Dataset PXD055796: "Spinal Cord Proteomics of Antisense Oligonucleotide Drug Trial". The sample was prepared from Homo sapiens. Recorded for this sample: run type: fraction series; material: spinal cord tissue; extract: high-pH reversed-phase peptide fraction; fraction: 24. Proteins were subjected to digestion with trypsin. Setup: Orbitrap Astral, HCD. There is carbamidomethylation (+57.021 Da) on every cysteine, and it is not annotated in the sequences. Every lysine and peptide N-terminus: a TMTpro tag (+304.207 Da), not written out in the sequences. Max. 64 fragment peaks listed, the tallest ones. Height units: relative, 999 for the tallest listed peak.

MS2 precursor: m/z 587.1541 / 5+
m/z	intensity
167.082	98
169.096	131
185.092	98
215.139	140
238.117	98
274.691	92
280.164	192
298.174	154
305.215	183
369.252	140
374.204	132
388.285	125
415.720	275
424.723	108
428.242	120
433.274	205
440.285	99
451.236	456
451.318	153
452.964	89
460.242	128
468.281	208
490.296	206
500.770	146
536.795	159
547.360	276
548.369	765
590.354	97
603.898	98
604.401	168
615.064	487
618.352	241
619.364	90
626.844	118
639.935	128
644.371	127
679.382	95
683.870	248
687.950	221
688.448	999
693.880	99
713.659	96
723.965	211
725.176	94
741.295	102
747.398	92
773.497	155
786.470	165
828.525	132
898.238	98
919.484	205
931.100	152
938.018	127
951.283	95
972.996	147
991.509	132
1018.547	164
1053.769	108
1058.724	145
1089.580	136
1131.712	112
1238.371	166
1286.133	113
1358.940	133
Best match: QGQETAVAPSLVAPALNKPK (99%)
Modified residues: only the fixed ones
Formula: C113[13C]21H226N28[15N]6O37
Calculated monoisotopic mass: 2930.7375 Da
Share of listed intensity explained: 48%
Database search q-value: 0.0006
Observed mass: 2930.734 Da
Fragment annotation: 688.448 = y7(2+), 548.369 = y2, 615.064 = y12(3+), 618.352 = b3, 723.965 = y8(2+), 468.281 = internal PSLVA, 490.296 = b2, 919.484 = b6, 433.274 = b1, 280.164 = internal PSL-H2O, 305.215 = whole tag, 604.401 = y5(2+), 1018.547 = b7, 773.497 = y9(2+), 298.174 = internal PSL, 451.318 = y1, 1089.580 = b8, 828.525 = internal PALNK, 639.935 = y6(2+), 590.354 = a3, 747.398 = b4, 274.691 = y2(2+)